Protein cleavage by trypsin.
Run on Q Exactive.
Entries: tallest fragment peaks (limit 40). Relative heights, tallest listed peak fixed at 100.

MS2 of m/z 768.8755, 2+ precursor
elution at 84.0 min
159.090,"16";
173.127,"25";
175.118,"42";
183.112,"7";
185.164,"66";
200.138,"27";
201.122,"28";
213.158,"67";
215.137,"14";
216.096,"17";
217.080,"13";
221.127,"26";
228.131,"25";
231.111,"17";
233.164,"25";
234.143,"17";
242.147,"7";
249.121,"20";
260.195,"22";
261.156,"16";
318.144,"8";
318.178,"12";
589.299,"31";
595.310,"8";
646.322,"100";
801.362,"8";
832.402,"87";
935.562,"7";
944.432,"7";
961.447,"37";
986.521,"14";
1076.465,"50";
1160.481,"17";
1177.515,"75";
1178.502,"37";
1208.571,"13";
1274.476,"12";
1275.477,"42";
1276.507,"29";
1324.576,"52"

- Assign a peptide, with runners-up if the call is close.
  VLFTDEWGGGTQAR 99%

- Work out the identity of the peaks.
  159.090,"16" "imm W";
173.127,"25" "n/a";
175.118,"42" "y1";
183.112,"7" "n/a";
185.164,"66" "a2";
200.138,"27" "n/a";
201.122,"28" "n/a";
213.158,"67" "b2";
215.137,"14" "n/a";
216.096,"17" "GGT internal";
217.080,"13" "TD internal";
221.127,"26" "FT-CO internal";
228.131,"25" "n/a";
231.111,"17" "FT-H2O internal";
233.164,"25" "LF-CO internal";
234.143,"17" "n/a";
242.147,"7" "n/a";
249.121,"20" "FT internal";
260.195,"22" "n/a";
261.156,"16" "LF internal";
318.144,"8" "n/a";
318.178,"12" "n/a";
589.299,"31" "y6";
595.310,"8" "n/a";
646.322,"100" "y7";
801.362,"8" "n/a";
832.402,"87" "y8";
935.562,"7" "n/a";
944.432,"7" "n/a";
961.447,"37" "y9";
986.521,"14" "n/a";
1076.465,"50" "y10";
1160.481,"17" "y11-NH3";
1177.515,"75" "y11";
1178.502,"37" "n/a";
1208.571,"13" "n/a";
1274.476,"12" "n/a";
1275.477,"42" "n/a";
1276.507,"29" "n/a";
1324.576,"52" "y12"

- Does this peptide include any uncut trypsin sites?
  It has none.